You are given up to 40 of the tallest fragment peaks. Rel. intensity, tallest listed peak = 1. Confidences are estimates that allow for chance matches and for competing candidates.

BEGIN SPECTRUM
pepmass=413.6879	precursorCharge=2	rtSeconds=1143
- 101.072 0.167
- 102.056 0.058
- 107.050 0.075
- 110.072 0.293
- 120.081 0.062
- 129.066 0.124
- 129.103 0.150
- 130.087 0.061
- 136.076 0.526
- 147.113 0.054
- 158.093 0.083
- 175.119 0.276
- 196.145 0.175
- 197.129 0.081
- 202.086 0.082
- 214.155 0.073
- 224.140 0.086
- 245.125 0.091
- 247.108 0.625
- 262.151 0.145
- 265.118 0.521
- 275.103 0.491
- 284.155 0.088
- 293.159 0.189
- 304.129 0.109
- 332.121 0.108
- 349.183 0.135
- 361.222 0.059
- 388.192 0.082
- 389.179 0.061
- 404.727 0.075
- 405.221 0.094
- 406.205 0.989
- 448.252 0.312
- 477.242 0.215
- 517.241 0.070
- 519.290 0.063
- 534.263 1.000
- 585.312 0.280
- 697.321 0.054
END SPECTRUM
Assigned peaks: y1 175.119, y2 262.151, y3 349.183, y4 406.205, y5 477.242, y6 534.263, y7 697.321, y1-NH3 158.093, y2-NH3 245.125, y4-H2O 388.192, y4-NH3 389.179, y6-NH3 517.241, b2-H2O 275.103, b3-H2O 332.121, a1 102.056, a2 265.118, GA-CO internal 101.072, GA internal 129.066, imm. Y 136.076
Likeliest peptide: EYGAGSSR - 0.99
Mods: none | Molecular formula: C33H51N11O14 | Precursor error: -0.5 ppm | Bonds covered: 7 of 7 | Protein's organism: Homo sapiens | Precursor neutral mass: 825.361 Da | Stretches of unproven order: none

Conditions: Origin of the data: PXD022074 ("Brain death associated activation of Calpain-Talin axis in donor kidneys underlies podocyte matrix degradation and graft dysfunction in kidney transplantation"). Derived from Homo sapiens. Recorded for this sample: run type: fraction series; material: kidney cortex biopsy, pooled; fraction: gel slice 08. The protease here was trypsin. The instrument was Q Exactive HF.